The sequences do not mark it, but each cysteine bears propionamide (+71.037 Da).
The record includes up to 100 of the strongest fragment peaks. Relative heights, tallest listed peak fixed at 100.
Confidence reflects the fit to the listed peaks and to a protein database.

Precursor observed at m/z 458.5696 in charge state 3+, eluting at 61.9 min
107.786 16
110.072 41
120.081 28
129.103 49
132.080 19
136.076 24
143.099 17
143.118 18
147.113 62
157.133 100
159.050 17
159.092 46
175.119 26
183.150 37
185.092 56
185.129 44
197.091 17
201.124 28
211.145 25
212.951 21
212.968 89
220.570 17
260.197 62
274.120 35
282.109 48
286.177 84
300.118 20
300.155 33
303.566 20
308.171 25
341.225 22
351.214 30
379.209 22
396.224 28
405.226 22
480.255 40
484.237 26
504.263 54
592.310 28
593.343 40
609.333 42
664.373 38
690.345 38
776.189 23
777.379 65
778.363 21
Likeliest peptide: AIDPSISWEDIK, almost certain, 99%
Elemental formula: C62H96N14O21
Share of listed intensity explained: 39%
Backbone bonds with an ion: 8 of 11
Species: Bos taurus
Measured neutral mass: 1372.687 Da
Fragment ions:
  157.133 a2
  777.379 y6
  260.197 y2
  147.113 y1
  504.263 y4
  129.103 y1-H2O
  282.109 int. DPS-H2O
  159.092 immonium W
  185.129 b2
  690.345 y5
  300.155 b3
  484.237 b5
  300.118 int. DPS

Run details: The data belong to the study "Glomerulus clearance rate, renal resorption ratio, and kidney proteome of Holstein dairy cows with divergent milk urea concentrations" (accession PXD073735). Species sampled: Bos taurus. Sample details: strain: German Holstein; material: kidney cortex and medulla; medium: total mixed ration, 15% crude protein. Proteins were subjected to digestion with trypsin. Analysis was carried out on Q Exactive HF.